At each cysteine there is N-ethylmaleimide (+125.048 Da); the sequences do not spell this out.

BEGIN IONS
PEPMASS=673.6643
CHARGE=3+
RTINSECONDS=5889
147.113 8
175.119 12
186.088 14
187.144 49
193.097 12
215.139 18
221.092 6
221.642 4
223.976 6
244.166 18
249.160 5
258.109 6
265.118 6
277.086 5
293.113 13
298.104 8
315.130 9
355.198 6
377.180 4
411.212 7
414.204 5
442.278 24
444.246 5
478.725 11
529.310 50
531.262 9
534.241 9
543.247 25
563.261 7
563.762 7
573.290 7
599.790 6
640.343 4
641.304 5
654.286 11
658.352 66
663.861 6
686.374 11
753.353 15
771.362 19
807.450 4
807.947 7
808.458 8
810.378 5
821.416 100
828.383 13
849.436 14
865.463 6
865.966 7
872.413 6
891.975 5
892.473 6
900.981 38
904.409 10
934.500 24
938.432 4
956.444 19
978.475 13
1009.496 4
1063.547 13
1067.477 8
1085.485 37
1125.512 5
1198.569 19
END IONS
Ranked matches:
- EQREEVGQELYESPAVR (confident, 99%)
Formula: C85H135N25O32 | Calculated mass: 2017.9705 Da | Cleavages seen: 11 of 16 | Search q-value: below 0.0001 | From protein: tRNA (32-2'-O)-methyltransferase regulator THADA (THADA, Q9VWB9) | Residues: 1464-1480 | Protein's organism: Drosophila melanogaster | Order not shown by the fragments: E1-Q2, R3-E4, E5-V6, P14-V16
Fragment assignments: y1 (175.119) | y4 (442.278) | y4++ (221.642) | y5 (529.310) | y6 (658.352) | y7 (821.416) | y7++ (411.212) | y8 (934.500) | y9 (1063.547) | b2 (258.109) | b4 (543.247) | b6 (771.362) | b7 (828.383) | b8 (956.444) | b8++ (478.725) | b9 (1085.485) | b10 (1198.569) | b10++ (599.790) | y6-H2O (640.343) | b5-H2O (654.286) | b6-H2O (753.353) | b6-H2O++ (377.180) | b7-H2O (810.378) | b8-H2O (938.432) | b9-H2O (1067.477) | b9-H2O++ (534.241) | int(GQ) (186.088) | int(YE-CO) (265.118) | int(YE) (293.113) | int(GQE) (315.130) | int(SPAV) (355.198)

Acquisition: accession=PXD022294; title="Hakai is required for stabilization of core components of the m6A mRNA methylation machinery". Sample organism: Drosophila melanogaster. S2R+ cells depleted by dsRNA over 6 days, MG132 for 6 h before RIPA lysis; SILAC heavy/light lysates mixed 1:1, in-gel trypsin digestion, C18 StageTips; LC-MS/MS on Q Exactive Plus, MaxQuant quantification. The sample: strain: S2R+; material: cells; genotype: control knockdown (lacZ dsRNA). Proteins were cut into peptides with trypsin. The mass spectrometer used was Q Exactive Plus, with HCD as the fragmentation method.